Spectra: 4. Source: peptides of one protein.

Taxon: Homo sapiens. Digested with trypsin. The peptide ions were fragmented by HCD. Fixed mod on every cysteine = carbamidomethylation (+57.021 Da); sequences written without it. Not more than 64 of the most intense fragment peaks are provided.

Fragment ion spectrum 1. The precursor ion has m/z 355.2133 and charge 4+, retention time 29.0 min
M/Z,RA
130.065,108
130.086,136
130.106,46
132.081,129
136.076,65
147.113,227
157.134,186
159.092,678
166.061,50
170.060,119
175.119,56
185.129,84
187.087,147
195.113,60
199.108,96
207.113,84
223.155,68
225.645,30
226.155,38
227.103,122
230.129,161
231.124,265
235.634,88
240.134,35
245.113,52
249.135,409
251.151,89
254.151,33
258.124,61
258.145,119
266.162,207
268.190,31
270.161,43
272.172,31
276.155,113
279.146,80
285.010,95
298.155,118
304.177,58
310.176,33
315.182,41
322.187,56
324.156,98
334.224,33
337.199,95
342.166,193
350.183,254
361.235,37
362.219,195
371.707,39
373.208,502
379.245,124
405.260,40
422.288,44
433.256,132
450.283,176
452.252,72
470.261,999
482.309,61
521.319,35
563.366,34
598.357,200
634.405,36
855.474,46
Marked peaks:
- 130.086: y1-NH3
- 147.113: y1
- 157.134: internal IA-CO
- 159.092: immonium W
- 185.129: internal IA
- 195.113: internal PP
- 199.108: internal PE-CO
- 223.155: internal HI-CO
- 225.645: b4(2+)
- 226.155: internal KP
- 227.103: internal PE
- 230.129: internal AW-CO
- 235.634: y4(2+)
- 249.135: b2-NH3
- 251.151: internal HI
- 258.124: internal AW
- 258.145: y2-H2O
- 266.162: b2
- 276.155: y2
- 315.182: internal WK
- 322.187: internal HIA
- 324.156: internal PPE
- 361.235: b3-H2O
- 362.219: b3-NH3
- 373.208: y3
- 379.245: b3
- 422.288: a4
- 433.256: b4-NH3
- 450.283: b4
- 452.252: y4-H2O
- 470.261: y4
- 563.366: b5
- 598.357: y5
- 634.405: b6
- 855.474: y7
Top hit: KHIAIAWKPPEK, probability 99%

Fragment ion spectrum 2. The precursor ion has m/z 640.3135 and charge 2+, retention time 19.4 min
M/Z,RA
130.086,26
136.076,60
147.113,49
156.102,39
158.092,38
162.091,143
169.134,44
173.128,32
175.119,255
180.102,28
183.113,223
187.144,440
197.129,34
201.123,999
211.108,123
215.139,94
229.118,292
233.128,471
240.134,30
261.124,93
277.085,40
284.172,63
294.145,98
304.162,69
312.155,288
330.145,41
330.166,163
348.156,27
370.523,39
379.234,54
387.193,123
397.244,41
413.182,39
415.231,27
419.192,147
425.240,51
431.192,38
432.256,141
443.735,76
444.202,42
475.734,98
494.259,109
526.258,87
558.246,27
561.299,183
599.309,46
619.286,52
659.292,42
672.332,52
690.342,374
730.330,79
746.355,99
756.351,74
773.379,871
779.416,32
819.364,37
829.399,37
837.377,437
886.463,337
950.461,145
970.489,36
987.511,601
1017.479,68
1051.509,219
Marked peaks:
- 158.092: y1-NH3
- 175.119: y1
- 187.144: internal TI-CO
- 197.129: internal TI-H2O
- 201.123: a2
- 211.108: b2-H2O
- 215.139: internal TI
- 229.118: b2
- 277.085: internal M[+15.9949]E
- 304.162: y2
- 312.155: b3-H2O
- 330.166: b3
- 387.193: y6-CH4SO(2+)
- 415.231: y3-NH3
- 419.192: y6(2+)
- 425.240: b4-H2O
- 432.256: y3
- 443.735: y7-CH4SO(2+)
- 475.734: y7(2+)
- 494.259: y8-CH4SO(2+)
- 526.258: y8(2+)
- 561.299: y4
- 672.332: y5-H2O
- 690.342: y5
- 773.379: y6-CH4SO
- 819.364: y6-H2O
- 837.377: y6
- 886.463: y7-CH4SO
- 950.461: y7
- 987.511: y8-CH4SO
- 1051.509: y8
Top hit: EVTIM[+15.9949]EEKER, probability 99%

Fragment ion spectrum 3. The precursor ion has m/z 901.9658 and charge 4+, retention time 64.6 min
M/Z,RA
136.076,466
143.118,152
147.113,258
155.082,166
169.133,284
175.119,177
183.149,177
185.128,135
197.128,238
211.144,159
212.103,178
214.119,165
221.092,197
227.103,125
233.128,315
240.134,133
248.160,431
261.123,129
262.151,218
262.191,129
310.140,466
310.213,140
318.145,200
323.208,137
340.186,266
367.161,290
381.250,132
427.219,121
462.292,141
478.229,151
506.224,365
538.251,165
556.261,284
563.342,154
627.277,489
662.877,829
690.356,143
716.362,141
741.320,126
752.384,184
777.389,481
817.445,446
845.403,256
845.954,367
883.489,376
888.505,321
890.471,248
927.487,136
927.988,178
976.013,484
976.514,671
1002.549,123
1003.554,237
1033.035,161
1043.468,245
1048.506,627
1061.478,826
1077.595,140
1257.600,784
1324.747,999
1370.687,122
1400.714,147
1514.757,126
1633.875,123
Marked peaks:
- 136.076: immonium Y
- 147.113: y1
- 155.082: internal GP
- 169.133: internal PV-CO
- 183.149: internal PL-CO
- 185.128: internal LA
- 197.128: internal PV
- 211.144: internal PL
- 212.103: internal NP
- 214.119: internal VN
- 221.092: b2
- 227.103: internal EP
- 233.128: internal PY-CO
- 248.160: y2
- 261.123: internal PY
- 310.140: internal PPD
- 310.213: internal PVL
- 318.145: internal PYG
- 323.208: internal PPK
- 340.186: internal EPL
- 367.161: internal GPPD
- 381.250: internal PVLA
- 427.219: internal PLES
- 462.292: y4
- 478.229: a5
- 506.224: b5
- 556.261: internal PLESE
- 563.342: y5
- 627.277: internal PYGPPD
- 662.877: y12(2+)
- 716.362: b7
- 817.445: y15(2+)
- 845.403: b8
- 845.954: y16(2+)
- 888.505: y8
- 927.487: y17(2+)
- 927.988: y17(2+) 13C
- 976.013: y18(2+)
- 976.514: y18(2+) 13C
- 1002.549: y9
- 1033.035: y19(2+)
- 1043.468: b10-H2O
- 1061.478: b10
- 1257.600: b12
- 1324.747: y12
- 1370.687: b13
- 1633.875: y15
Top hit: YGVGEPLESEPVLAVNPYGPPDPPKNPEVTTITK, probability 99%

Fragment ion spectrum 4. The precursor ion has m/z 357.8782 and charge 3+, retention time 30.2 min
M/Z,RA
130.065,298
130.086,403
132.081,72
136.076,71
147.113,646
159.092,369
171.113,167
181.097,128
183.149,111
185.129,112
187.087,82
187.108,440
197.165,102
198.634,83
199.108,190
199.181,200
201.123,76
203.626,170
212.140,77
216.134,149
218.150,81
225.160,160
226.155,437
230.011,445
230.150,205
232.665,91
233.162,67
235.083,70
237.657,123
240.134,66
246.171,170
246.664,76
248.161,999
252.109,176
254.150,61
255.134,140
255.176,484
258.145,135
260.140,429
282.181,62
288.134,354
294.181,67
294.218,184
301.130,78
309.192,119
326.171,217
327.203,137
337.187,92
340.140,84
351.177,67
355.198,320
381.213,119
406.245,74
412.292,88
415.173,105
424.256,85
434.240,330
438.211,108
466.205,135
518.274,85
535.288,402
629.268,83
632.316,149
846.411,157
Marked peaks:
- 130.086: y1-NH3
- 147.113: y1
- 159.092: immonium W
- 203.626: b4-H2O(2+)
- 226.155: b2
- 230.150: y2-H2O
- 248.161: y2
- 309.192: internal KPT-H2O
- 327.203: internal KPT
- 406.245: b4-H2O
- 424.256: b4
- 434.240: y3
- 535.288: y4
Top hit: PKPTITWTK, probability 98%

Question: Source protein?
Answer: Titin (TTN, Q8WZ42).